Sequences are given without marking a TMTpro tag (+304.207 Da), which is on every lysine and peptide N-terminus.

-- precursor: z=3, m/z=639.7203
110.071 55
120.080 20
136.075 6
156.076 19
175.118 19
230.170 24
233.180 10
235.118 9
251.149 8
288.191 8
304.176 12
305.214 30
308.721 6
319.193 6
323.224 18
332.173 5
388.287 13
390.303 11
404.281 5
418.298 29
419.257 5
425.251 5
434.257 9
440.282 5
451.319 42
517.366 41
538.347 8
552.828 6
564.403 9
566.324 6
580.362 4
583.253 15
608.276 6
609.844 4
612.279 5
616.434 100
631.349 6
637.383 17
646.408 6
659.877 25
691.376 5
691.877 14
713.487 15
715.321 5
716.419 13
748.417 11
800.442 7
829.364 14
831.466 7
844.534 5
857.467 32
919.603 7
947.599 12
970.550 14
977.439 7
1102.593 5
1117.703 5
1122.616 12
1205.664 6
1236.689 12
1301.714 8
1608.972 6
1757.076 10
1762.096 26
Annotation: y1 at 451.32, y2 at 580.36, y3 at 637.38, y3 2+ at 319.19, y4 at 800.44, y5 at 857.47, y6 at 970.55, y9 at 1301.71, b1 at 418.30, b2 at 517.37, b3 at 616.43, b4 at 713.49, b6 at 947.60, b8 at 1117.70, a1 at 390.30, a6 at 919.60, PH internal at 235.12, HL internal at 251.15, PPH internal at 332.17, imm. H at 110.07, imm. Y at 136.08, tag ion at 305.21
Top candidate: IVVPPHLGYGEK (confidence 0.99)
Modified residues: only the fixed ones | Molecular formula: C78[13C]14H147N17[15N]4O22 | Calculated monoisotopic mass: 1916.1381 Da | Mass error: +0.5 ppm | Share of listed intensity explained: 52%

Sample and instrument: The sample material stems from Mus musculus. Sample conditions: strain: C57BL/6J; genotype: wild type; mixed in run: ages 6, 15, 24 and 30 months. Peptides were produced with trypsin as the protease. The mass spectrometer was Orbitrap Fusion Lumos.